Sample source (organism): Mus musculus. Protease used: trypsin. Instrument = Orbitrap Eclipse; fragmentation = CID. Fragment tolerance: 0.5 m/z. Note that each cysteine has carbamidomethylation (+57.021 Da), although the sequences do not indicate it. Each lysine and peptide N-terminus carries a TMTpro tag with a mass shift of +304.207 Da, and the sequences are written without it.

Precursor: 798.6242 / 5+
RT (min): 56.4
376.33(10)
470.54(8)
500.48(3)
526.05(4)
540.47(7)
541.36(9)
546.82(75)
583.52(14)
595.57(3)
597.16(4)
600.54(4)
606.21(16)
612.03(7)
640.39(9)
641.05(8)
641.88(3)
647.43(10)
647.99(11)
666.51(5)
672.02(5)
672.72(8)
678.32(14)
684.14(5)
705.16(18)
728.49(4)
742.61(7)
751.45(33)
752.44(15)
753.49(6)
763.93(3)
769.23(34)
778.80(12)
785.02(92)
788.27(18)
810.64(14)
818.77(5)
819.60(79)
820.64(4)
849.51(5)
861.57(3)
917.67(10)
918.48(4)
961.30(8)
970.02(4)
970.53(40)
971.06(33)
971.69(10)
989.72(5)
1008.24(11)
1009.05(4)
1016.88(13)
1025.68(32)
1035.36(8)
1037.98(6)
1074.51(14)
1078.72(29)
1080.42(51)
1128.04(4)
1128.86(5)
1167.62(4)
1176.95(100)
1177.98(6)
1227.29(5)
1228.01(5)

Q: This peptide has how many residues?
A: 28 residues in total.

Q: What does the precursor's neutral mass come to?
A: 3988.085 Da [(m/z − 1.00728) × 5].

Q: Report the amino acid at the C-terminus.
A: Residue: arginine (R).

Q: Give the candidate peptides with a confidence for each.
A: AKEVENEQTPVSEPEEEKGSQPGPPVER (0.99)

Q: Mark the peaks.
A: {"376.33": "b1", "500.48": "y4", "583.52": "b5^2", "640.39": "b6^2", "647.43": "y15^3", "705.16": "b7^2", "728.49": "y11^2", "751.45": "y7", "752.44": "y7 M+1", "769.23": "b8^2", "785.02": "y19^3", "819.60": "b9^2", "917.67": "b11^2", "970.53": "y15^2", "1025.68": "b13^2", "1035.36": "y16^2", "1074.51": "b14^2 or b21-H2O^3", "1078.72": "y17^2", "1080.42": "b21^3", "1128.04": "y18^2", "1176.95": "y19^2", "1227.29": "y20^2"}